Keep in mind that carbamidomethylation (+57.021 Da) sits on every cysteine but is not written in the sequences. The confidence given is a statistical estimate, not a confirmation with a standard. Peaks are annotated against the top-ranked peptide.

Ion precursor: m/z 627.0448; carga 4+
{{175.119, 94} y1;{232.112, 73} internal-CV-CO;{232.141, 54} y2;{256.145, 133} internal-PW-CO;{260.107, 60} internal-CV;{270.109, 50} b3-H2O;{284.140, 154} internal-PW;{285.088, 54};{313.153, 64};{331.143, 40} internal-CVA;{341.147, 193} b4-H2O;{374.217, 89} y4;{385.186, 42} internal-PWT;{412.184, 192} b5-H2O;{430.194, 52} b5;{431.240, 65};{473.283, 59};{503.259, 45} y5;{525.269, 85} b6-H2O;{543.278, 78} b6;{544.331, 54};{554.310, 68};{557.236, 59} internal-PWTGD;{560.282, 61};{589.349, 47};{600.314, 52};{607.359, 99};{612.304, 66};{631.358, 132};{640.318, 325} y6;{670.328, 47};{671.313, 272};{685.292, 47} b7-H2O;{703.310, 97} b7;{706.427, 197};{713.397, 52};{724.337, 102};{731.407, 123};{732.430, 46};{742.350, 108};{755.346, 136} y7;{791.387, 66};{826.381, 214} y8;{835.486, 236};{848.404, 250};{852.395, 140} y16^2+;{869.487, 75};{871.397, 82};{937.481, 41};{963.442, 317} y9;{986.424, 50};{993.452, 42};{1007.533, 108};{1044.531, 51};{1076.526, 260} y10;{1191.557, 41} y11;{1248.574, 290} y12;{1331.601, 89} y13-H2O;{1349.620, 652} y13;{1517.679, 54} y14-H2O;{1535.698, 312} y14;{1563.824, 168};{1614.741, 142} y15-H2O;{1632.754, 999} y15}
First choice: ETGAALCVAPWTGDLHADHEAAGR, probability 0.99
Mods: only the fixed ones | Elemental formula: C106H161N33O36S | Theoretical neutral mass: 2504.1503 Da | Precursor error: -0.1 ppm | Explained intensity: 66% | Protein: 1D-myo-inositol 2-acetamido-2-deoxy-alpha-D-glucopyranoside deacetylase (mshB1, A0ABY3YSR4) | Protein positions: 137-160 | Protein's organism: Streptomyces rimosus | Measured neutral mass: 2504.150 Da

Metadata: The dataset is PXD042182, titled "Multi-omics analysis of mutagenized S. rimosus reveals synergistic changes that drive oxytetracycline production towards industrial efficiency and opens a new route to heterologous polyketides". Sample origin: Streptomyces rimosus subsp. rimosus. Sample conditions: material: cells. Peptides were generated by digestion with trypsin. These spectra were measured on Q Exactive HF. Charge deconvolution was applied to those fragments whose charge was readable.